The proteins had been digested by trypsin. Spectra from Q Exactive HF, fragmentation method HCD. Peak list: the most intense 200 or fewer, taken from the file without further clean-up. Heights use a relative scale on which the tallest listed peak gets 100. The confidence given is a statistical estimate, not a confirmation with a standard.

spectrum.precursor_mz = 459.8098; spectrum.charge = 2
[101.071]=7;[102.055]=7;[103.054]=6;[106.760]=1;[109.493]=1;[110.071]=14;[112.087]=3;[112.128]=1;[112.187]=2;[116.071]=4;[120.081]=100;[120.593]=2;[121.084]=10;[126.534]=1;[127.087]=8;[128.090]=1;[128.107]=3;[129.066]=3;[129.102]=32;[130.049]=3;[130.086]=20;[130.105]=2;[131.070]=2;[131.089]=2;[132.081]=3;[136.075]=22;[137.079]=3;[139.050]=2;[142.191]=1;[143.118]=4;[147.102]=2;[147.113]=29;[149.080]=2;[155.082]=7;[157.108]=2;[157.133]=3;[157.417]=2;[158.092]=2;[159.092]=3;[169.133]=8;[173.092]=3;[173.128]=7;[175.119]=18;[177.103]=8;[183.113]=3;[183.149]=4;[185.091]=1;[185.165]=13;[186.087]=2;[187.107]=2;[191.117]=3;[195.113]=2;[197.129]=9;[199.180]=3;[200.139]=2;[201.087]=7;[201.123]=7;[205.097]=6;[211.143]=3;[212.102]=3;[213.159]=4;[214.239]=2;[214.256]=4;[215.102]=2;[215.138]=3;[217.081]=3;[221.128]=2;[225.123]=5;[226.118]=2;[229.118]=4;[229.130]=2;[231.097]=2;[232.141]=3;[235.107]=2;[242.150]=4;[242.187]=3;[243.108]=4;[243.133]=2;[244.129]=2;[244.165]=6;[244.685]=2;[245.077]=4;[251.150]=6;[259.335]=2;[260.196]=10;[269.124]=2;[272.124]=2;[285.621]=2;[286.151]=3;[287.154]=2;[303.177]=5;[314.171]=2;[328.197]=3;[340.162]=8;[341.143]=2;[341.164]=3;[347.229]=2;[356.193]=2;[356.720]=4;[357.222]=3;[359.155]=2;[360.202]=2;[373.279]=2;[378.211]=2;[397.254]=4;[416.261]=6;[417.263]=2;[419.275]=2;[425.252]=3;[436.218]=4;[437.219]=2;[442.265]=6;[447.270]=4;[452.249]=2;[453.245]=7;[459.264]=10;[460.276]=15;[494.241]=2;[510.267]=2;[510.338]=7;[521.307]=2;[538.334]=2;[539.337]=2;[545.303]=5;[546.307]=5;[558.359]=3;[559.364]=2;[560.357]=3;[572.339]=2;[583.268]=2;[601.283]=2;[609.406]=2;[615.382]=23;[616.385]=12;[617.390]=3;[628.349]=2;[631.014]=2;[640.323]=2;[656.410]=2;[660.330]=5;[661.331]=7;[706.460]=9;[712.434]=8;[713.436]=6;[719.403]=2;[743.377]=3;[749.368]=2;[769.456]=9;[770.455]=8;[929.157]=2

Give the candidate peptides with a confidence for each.
VLPVLHLK (confidence 0.99)

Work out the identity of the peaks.
110.071 [immonium H], 129.102 [y1-H2O], 130.086 [y1-NH3], 130.105 [y1-H2O iso1], 131.089 [y1-NH3 iso1], 147.113 [y1], 185.165 [a2], 213.159 [b2], 242.187 [y2-H2O], 260.196 [y2], 397.254 [y3], 510.338 [y4], 609.406 [y5], 706.460 [y6]

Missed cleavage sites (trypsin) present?
None.

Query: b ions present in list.
b2.